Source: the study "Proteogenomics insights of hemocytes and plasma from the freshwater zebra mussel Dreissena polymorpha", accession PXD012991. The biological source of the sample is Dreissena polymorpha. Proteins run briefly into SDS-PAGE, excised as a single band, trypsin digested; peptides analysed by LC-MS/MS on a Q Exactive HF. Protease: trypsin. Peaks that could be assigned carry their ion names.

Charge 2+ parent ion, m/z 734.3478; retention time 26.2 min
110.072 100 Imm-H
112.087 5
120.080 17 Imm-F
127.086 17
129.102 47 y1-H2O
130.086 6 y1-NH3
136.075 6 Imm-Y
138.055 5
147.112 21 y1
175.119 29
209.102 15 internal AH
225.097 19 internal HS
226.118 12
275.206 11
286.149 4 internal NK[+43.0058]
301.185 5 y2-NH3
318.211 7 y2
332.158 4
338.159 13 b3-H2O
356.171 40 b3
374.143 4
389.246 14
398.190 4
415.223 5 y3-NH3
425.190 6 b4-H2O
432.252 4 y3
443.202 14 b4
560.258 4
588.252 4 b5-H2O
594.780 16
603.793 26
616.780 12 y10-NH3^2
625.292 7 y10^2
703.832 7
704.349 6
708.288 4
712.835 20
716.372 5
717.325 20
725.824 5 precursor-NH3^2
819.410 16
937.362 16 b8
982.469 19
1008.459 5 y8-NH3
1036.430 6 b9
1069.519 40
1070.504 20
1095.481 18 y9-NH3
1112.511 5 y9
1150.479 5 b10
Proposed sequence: FAHSYSDEVNK[+43.0058]K [very likely, 90%]
PTMs: carbamylation on K11 | Elemental formula: C64H94N18O22 | From protein: Protein disulfide-isomerase (DPMN_114495, A0A9D4QRL5) | Residues: 175-186 | Stretches of unproven order: F1-A2, Y5-E8